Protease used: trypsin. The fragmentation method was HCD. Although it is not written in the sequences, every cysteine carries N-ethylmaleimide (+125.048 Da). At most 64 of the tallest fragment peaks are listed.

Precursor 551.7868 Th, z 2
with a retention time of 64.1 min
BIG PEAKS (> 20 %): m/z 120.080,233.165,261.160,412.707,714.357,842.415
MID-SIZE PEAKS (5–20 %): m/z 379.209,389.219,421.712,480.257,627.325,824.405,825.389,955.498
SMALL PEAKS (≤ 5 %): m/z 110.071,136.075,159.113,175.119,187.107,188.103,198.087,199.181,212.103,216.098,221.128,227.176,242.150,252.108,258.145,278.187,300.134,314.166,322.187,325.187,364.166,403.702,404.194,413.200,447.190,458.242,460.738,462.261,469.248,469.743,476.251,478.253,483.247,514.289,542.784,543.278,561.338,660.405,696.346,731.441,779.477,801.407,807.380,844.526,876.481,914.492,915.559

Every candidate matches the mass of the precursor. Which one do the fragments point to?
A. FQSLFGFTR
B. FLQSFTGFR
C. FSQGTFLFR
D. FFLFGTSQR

B (FLQSFTGFR).

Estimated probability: 99%
Marked peaks:
* 120.080 = imm. F
* 175.119 = y1
* 188.103 = internal QS-CO
* 198.087 = internal QS-H2O
* 216.098 = internal QS
* 233.165 = a2
* 242.150 = internal LQ
* 261.160 = b2
* 314.166 = y5(2+)
* 322.187 = y2
* 379.209 = y3
* 389.219 = b3
* 412.707 = y7-H2O(2+)
* 413.200 = y7-NH3(2+)
* 421.712 = y7(2+)
* 458.242 = b4-H2O
* 469.248 = y8-H2O(2+)
* 469.743 = y8-NH3(2+)
* 476.251 = b4
* 478.253 = y8(2+)
* 480.257 = y4
* 542.784 = precursor-H2O(2+)
* 543.278 = precursor-NH3(2+)
* 627.325 = y5
* 696.346 = y6-H2O
* 714.357 = y6
* 824.405 = y7-H2O
* 825.389 = y7-NH3
* 842.415 = y7
* 955.498 = y8